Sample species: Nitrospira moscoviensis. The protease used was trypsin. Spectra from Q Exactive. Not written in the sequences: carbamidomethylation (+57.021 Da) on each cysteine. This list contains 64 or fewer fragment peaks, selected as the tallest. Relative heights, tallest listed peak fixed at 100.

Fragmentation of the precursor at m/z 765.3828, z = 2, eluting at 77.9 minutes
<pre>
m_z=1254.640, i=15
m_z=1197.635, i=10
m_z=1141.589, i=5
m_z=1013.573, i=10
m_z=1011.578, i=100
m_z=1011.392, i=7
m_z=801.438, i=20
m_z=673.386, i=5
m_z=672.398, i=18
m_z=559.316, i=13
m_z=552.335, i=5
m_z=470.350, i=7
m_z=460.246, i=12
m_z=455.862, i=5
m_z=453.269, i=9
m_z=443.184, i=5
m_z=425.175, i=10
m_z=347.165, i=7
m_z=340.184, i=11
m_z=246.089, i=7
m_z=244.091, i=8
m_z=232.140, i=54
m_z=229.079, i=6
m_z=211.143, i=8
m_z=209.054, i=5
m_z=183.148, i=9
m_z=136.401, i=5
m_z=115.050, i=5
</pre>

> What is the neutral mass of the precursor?
It comes to 1528.751 Da, via (m/z − 1.00728) × 2.

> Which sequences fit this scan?
SGMGGEPLELVIDGR
Reliability: 99%

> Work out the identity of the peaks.
232.140 = y2+ | 347.165 = y3+ | 460.246 = y4+ | 559.316 = y5+ | 672.398 = y6+ | 801.438 = y7+ | 1011.578 = y9+ | 1197.635 = y11+ | 1254.640 = y12+ | 115.050 = int GG | 183.148 = int PL-CO | 211.143 = int PL | 244.091 = int GGE | 246.089 = int GMG | 340.184 = int EPL | 453.269 = int PLEL | 552.335 = int PLELV

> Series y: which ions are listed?
y2, y3, y4, y5, y6, y7, y9, y11 and y12.

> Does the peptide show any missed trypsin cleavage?
No missed sites.

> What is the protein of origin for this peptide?
Uncharacterized protein (NITMOv2_1458, A0A0K2GAB3), residues 61 to 75.